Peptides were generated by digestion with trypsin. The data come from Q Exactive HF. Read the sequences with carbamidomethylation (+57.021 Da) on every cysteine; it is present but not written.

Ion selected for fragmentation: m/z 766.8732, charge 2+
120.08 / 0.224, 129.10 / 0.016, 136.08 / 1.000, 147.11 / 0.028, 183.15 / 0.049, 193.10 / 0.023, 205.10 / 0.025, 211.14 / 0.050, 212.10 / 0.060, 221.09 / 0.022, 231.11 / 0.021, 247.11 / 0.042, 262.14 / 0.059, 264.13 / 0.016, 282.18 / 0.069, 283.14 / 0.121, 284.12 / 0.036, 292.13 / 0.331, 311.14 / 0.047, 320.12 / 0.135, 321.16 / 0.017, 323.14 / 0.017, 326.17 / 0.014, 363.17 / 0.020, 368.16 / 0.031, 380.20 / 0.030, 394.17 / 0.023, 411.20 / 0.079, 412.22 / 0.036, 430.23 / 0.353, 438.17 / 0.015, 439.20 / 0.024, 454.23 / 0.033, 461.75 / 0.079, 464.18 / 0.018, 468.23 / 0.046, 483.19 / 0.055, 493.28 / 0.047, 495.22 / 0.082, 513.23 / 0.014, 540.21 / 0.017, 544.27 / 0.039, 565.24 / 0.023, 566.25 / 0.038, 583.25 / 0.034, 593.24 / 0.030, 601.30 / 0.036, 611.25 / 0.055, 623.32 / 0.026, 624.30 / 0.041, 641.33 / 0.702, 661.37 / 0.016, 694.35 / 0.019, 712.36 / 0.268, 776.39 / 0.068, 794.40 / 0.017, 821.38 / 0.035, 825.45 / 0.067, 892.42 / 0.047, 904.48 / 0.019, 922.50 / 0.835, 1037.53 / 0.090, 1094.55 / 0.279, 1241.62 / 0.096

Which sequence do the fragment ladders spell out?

Precursor neutral mass is 1531.732 Da (m/z 766.8732, charge state 2+).

y series (read from the C-terminus; start 19.018, water plus a proton):
y1 147.11: +128.09 = K
y2 262.14: +115.03 = D
y4 430.23: +168.09 = a gap that could be A + P
y5 544.27: +114.04 = N
y6 641.33: +97.06 = P
y7 712.36: +71.03 = A
y8 825.45: +113.09 = L/I
y9 922.50: +97.05 = P
y10 1037.53: +115.03 = D
y11 1094.55: +57.02 = G
y12 1241.62: +147.07 = F
Remaining mass between the last y ion and MH+: 291.12 = a gap that could be Q + Y

Reading the b ions from the N-terminus, with a proton (1.007) as the start:
b ion 292.13: +291.12 = a gap that could be Q + Y
b ion 439.20: +147.07 = F
b ion 611.25: +172.05 = a gap that could be D + G
b ion 821.38: +210.13 = a gap that could be L/I + P
b ion 892.42: +71.04 = A

Putting the steps together: [291.12 Da]FGDPLAPN[168.09 Da]DK. This is not a full sequence. Each L may be isoleucine.

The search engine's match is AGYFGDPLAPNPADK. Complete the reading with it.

The gap of 291.12 is AGY, calculated 291.122.
The gap of 168.09 is PA, calculated 168.090.
The whole peptide comes to 1531.731 Da, against 1531.732 measured.

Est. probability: 99%
Peak identities:
147.11	y1
262.14	y2
430.23	y4
544.27	y5
641.33	y6
712.36	y7
825.45	y8
922.50	y9
461.75	y9²⁺
1037.53	y10
1094.55	y11
1241.62	y12
292.13	b3
439.20	b4
611.25	b6
821.38	b8
892.42	b9
129.10	y1-H2O
412.22	y4-H2O
623.32	y6-H2O
624.30	y6-NH3
694.35	y7-H2O
904.48	y9-H2O
593.24	b6-H2O
264.13	a3
411.20	a4
583.25	a6
183.15	internal PL-CO
193.10	internal GY-CO
205.10	internal FG
211.14	internal PL
212.10	internal PN
221.09	internal GY
282.18	internal PLA
283.14	internal YF-CO
311.14	internal YF
320.12	internal FGD
326.17	internal DPL
368.16	internal GYF
380.20	internal APNP
483.19	internal YFGD
493.28	internal PLAPN
495.22	internal PNPAD
120.08	immonium F
136.08	immonium Y